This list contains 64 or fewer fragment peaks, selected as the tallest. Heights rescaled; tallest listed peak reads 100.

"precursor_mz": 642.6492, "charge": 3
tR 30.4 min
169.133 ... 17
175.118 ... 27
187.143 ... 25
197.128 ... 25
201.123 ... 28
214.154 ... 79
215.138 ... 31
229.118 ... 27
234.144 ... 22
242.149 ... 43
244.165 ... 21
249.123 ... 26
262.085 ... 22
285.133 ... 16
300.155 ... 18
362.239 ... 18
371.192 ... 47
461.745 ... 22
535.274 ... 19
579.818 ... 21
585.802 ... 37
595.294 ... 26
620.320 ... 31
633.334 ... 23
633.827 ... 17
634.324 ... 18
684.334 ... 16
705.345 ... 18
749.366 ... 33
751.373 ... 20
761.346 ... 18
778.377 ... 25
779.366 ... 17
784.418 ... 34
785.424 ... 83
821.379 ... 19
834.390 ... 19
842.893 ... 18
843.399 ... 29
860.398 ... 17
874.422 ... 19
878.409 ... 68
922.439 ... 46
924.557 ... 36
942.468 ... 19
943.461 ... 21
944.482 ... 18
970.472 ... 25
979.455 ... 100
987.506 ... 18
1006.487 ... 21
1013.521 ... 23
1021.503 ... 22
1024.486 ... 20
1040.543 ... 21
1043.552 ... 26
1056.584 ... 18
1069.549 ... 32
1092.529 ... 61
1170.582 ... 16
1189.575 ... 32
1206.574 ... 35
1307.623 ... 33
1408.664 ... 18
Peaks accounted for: 234.144 = y2 +SK, 362.239 = y3 +K, 620.320 = y5 +EE, 749.366 = y6 +E, 878.409 = y7 +E, 979.455 = y8 +T, 1092.529 = y9 +L, 1206.574 = y10 +N, 1307.623 = y11 +T, 1408.664 = y12 +T, 778.377 = y13++ +F, 842.893 = y14++ +E, 242.149 = b2 +[Carbamidomethyl]-IA, 371.192 = b3 +E, 834.390 = b7, 860.398 = y7-H2O, 214.154 = a2, 843.399 = y14++ M+1
Matches:
- [Carbamidomethyl]-IAEFTTNLTEEEEKSK [0.70]
- anything else [0.30]
Precursor neutral mass: 1924.926 Da

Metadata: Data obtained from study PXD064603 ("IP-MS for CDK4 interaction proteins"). The sample material stems from Homo sapiens. Flag immunoprecipitation-mass spectrometry was used to find proteins that interact with CDK4, seeking deubiquitinases that control CDK4 stability. HEK-293T cells were transfected with Flag-tagged CDK4 or an empty Flag vector and the anti-Flag pull-downs were compared. Sample conditions: strain: HEK-293T; material: cells; genotype: Flag-CDK4 overexpression; treatment: anti-Flag immunoprecipitation; time: 48 h after transfection; extract: Flag M2-agarose pull-down, SDS-PAGE. Protein cleavage by trypsin. The spectra come from Orbitrap Fusion Lumos, and fragmentation was by HCD.